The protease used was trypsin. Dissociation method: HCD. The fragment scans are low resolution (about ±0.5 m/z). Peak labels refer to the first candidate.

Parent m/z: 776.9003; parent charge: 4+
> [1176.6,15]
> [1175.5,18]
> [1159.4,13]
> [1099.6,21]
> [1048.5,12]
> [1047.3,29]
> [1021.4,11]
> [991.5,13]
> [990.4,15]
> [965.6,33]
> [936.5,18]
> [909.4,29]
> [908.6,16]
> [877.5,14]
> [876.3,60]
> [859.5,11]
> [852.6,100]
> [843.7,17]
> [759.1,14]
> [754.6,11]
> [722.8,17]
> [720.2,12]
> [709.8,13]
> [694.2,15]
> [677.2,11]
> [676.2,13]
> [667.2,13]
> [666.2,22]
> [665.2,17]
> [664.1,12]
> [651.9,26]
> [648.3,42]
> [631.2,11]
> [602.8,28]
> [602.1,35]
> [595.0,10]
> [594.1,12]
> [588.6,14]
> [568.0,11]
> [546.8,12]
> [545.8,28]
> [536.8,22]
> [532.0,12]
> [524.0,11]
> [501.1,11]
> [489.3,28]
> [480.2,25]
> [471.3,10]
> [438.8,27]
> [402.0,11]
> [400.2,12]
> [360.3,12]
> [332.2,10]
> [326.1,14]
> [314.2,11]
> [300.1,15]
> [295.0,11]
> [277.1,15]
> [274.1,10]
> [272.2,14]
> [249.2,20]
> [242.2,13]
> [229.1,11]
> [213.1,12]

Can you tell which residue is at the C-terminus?
That is lysine (K).

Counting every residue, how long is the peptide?
It has 28 residues.

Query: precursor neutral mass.
Take the m/z, subtract 1.00728, multiply what remains by 4, and you get 3103.572 Da.

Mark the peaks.
- 480.2: y4
- 666.2: y6 +GE
- 990.4: y9 +NPL
- 1047.3: y10 +G
- 1175.5: y11 +Q
- 759.1: y14^2+ +DLI
- 665.2: b5
- 489.3: b8^2+ +PNT
- 545.8: b9^2+ +L
- 602.1: b10^2+ +L
- 651.9: b11^2+ +V
- 852.6: b15^2+
- 965.6: b17^2+ +LI
- 300.1: y3-NH3
- 277.1: b2-NH3
- 438.8: b7^2+ or y8^2+
- 648.3: y6-H2O or b5-NH3
- 876.3: b7 or y8
- 1048.5: y10 isotope
- 1176.6: y11 isotope

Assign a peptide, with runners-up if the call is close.
HREQNPNTLLVDNGDLIQGNPLGEYAVK (near certain)

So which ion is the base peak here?
m/z 852.6 corresponds to b15^2+, i.e. the first 15 residues (HREQNPNTLLVDNGD), charge 2+.